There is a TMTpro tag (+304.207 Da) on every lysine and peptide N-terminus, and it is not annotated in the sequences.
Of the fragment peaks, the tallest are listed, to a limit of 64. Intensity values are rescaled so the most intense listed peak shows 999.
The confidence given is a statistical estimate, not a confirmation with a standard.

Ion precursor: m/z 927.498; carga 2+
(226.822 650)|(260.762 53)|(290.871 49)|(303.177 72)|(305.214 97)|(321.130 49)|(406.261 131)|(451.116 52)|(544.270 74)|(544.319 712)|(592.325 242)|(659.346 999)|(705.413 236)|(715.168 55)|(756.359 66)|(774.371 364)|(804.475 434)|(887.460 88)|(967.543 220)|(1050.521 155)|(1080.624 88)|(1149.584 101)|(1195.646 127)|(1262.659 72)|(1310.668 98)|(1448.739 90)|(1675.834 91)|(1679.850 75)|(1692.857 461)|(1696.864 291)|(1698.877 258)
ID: TGELVYLN[Deamidated]DAAVQR
Conf.: 0.99
Could also be: none found
Formula: C75[13C]7H133N19[15N]2O27; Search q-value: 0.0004; Source protein: Putative pseudouridylate synthase (Bd3264, Q6MIA3); Measured neutral mass: 1852.981 Da; Residues the ladder does not order: G2-E3, A10-V12, Q13-R14
Assignments:
y(2): 303.177
whole tag: 305.214
b(1): 406.261
y(5): 544.319
b(3): 592.325
y(6): 659.346
b(4): 705.413
y(7)-H2O: 756.359
y(7): 774.371
b(5): 804.475
y(8): 887.460
b(6): 967.543
y(9): 1050.521
b(7): 1080.624
y(10): 1149.584
b(8): 1195.646
y(11): 1262.659
b(9): 1310.668
y(13): 1448.739

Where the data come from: Digestion enzyme: trypsin. MS used: Orbitrap Fusion Lumos.